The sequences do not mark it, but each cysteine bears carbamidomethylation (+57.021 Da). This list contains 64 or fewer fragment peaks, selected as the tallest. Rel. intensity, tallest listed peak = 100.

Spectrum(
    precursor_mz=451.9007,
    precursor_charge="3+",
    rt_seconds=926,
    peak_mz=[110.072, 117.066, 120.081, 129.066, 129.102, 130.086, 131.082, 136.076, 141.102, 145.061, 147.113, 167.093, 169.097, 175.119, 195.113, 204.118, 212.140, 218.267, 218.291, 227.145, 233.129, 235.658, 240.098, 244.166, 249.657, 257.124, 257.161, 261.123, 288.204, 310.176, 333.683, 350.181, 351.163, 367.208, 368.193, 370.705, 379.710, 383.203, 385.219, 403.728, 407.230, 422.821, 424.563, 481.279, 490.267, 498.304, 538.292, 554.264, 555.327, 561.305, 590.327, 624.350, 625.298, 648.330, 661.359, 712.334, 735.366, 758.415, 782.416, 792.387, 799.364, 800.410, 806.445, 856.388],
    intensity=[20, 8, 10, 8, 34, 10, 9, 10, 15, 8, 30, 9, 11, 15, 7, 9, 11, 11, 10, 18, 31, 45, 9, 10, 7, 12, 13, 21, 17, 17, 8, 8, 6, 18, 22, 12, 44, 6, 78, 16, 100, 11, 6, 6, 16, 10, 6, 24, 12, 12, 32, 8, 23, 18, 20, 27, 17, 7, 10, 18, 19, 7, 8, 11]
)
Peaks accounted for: 147.113 [y1 +K]; 310.176 [y2 +Y]; 407.230 [y3 +P]; 204.118 [y3^2]; 554.264 [y4 +M(ox)]; 625.298 [y5 +A]; 712.334 [y6 +S]; 799.364 [y7 +S]; 856.388 [y8 +G]; 257.161 [b2 +KQ]; 385.219 [b3 +Q]; 498.304 [b4 +I]; 249.657 [b4^2]; 555.327 [b5 +G]; 129.102 [y1-H2O]; 130.086 [y1-NH3]; 490.267 [y4-CH4SO]; 561.305 [y5-CH4SO]; 735.366 [y7-CH4SO]; 792.387 [y8-CH4SO]; 120.081 [b2-H2O^2]; 367.208 [b3-H2O]; 368.193 [b3-NH3]; 481.279 [b4-NH3]; 624.350 [b6-H2O]; 782.416 [b8-H2O]; 117.066 [GS-CO internal]; 145.061 [GS internal]; 233.129 [PY-CO internal]; 257.124 [QQ internal]; 261.123 [PY internal]; 136.076 [immonium Y]
Best match: KQQIGSSAM(ox)PYK [almost certain]
Modified residues: oxidation on M9
Molecular formula: C58H96N16O19S
Mass error: +3.3 ppm
Matched intensity: 60%
Organism: Homo sapiens
Precursor neutral mass: 1352.680 Da
Termini: one end was not made by the enzyme
Residues the ladder does not order: K1-Q2

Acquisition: The sample under study is from Homo sapiens. The sample was digested using trypsin. Run on Q Exactive, fragmented with HCD.